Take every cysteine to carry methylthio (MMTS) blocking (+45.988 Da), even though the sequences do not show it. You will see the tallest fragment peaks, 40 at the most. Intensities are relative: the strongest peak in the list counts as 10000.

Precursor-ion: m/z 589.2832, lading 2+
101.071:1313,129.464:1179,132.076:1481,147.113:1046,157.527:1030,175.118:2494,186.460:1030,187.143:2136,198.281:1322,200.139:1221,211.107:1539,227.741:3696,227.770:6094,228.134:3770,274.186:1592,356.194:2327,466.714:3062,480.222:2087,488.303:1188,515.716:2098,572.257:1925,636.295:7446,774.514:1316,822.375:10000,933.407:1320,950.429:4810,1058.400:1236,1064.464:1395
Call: LNQWCNVVR - almost certain, 99%
Mods: only the fixed ones | Monoisotopic mass: 1176.5532 Da | Mass error: -1.2 ppm | Explained intensity: 55% | Bond coverage: 6 of 8 | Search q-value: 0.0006 | From protein: Bifunctional glutamate/proline--tRNA ligase (EPRS1, P07814) | Protein positions: 1144-1152 | Neutral mass: 1176.552 Da | Order taken from the database: C5-V7
Matched peaks:
101.071 Imm-Q
175.118 y1
200.139 a2
211.107 b2-NH3
228.134 b2
274.186 y2
356.194 b3
636.295 y5
822.375 y6
933.407 y7-NH3
950.429 y7
1064.464 y8

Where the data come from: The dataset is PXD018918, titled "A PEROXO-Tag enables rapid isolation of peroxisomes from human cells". Origin (species): Homo sapiens. The sample was digested using trypsin. Tandem mass spectra were obtained on Q Exactive HF-X.